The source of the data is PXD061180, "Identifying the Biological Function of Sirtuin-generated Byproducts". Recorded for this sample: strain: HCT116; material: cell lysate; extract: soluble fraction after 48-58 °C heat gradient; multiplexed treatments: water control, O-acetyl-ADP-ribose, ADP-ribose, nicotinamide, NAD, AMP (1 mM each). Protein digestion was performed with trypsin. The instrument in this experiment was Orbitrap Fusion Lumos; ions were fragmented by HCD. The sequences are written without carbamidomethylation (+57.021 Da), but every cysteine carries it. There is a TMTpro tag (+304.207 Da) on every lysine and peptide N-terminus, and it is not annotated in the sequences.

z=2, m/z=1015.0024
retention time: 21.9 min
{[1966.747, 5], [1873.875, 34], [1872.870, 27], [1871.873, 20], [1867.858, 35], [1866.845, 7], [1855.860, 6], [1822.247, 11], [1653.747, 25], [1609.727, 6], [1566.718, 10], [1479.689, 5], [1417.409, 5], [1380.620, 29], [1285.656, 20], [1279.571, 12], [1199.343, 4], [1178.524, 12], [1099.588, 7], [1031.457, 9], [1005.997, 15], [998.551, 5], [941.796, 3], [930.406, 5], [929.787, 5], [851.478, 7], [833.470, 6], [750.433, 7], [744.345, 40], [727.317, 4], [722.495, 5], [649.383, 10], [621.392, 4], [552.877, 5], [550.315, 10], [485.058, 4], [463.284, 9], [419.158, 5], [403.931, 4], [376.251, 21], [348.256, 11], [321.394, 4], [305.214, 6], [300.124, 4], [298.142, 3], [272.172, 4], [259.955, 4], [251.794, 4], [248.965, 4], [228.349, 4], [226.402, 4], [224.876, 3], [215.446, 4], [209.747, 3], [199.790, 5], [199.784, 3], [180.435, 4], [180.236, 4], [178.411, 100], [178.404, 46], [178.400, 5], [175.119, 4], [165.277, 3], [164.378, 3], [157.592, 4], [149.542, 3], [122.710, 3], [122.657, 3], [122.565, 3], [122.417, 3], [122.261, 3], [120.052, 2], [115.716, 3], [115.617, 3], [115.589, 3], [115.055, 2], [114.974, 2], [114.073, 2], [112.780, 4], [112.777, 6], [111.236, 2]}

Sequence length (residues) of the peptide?
The peptide is 16 residues long.

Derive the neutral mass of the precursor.
2027.990 Da, which is the difference m/z − 1.00728 multiplied by 2.

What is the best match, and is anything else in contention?
ASSVTTFTGEPNTCPR
Chance of being right: 99%

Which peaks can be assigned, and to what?
175.119  y1
272.172  y2
744.345  y6
930.406  y8
1031.457  y9
1178.524  y10
1279.571  y11
1380.620  y12
1479.689  y13
1566.718  y14
1653.747  y15
376.251  b1
463.284  b2
550.315  b3
649.383  b4
750.433  b5
851.478  b6
998.551  b7
1099.588  b8
1285.656  b10
727.317  y6-NH3
833.470  b6-H2O
348.256  a1
621.392  a4
1005.997  precursor-H2O(2+)
305.214  intact tag